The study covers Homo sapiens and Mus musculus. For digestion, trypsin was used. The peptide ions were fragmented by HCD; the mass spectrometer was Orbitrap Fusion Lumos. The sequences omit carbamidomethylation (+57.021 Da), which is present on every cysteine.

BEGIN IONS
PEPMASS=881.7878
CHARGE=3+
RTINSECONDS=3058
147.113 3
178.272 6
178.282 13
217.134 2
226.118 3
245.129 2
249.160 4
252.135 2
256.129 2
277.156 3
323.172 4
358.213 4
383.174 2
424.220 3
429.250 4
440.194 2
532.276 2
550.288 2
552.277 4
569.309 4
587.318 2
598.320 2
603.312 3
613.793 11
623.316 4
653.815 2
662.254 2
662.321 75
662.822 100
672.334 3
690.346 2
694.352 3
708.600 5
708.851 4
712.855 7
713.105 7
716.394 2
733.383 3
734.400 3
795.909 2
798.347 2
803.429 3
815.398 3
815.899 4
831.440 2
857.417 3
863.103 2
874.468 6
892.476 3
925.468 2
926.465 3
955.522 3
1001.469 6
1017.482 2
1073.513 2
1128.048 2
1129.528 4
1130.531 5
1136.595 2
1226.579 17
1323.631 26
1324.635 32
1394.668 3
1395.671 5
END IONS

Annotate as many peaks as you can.
147.113 is y1; 217.134 is int PF-CO; 226.118 is int PGA; 245.129 is int PF; 249.160 is a2; 252.135 is int PPG; 256.129 is int SAP; 277.156 is b2; 323.172 is int APPG; 358.213 is int PFL; 424.220 is y4; 429.250 is int APFL; 532.276 is b5-H2O; 550.288 is b5; 552.277 is y6; 613.793 is y14 2+; 623.316 is y7; 662.321 is y15 2+; 662.822 is y15 2+ isotope; 694.352 is y8; 716.394 is b7-H2O; 803.429 is b8-H2O; 857.417 is y9; 874.468 is b9-H2O; 892.476 is b9; 1001.469 is y11; 1129.528 is y13; 1130.531 is y13 isotope; 1136.595 is b11; 1226.579 is y14; 1323.631 is y15; 1324.635 is y15 isotope; 1394.668 is y16

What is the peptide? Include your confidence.
YLSSVLASAPFLAPPGAGSYAAGAGGYK - 0.99

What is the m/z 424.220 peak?
You are looking at y4 at m/z 424.220, which corresponds to the last 4 residues (GGYK), charge 1+.